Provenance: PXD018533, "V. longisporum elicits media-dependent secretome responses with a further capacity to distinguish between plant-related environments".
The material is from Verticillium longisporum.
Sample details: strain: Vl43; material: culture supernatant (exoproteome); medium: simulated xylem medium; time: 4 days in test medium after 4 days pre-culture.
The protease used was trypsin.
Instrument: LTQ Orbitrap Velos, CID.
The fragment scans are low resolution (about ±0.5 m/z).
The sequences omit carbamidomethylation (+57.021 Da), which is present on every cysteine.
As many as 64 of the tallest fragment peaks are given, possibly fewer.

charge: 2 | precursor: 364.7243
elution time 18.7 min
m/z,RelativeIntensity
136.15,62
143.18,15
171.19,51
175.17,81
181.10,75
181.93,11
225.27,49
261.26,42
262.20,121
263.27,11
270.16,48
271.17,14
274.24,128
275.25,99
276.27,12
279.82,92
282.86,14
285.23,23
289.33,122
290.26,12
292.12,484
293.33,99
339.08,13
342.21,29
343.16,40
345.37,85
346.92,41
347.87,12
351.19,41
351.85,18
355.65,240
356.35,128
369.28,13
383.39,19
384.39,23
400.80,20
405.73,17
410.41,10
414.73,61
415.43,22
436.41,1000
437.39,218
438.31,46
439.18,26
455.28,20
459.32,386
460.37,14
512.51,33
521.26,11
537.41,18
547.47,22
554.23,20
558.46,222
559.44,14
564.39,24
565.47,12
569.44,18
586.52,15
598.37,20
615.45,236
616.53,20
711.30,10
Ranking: {"LGVNAVR": "99%"}
Formula: C31H57N11O9
Bond coverage: 6 of 6
Measured neutral mass: 727.434 Da
Order not fixed by the main ion series: none
Annotated peaks: [(171.19, "b2"), (175.17, "y1"), (270.16, "b3"), (274.24, "y2"), (279.82, "y5++"), (345.37, "y3"), (355.65, "parent-H2O++"), (384.39, "b4"), (459.32, "y4"), (460.37, "y4 isotope"), (558.46, "y5"), (559.44, "y5 isotope"), (615.45, "y6"), (616.53, "y6 isotope")]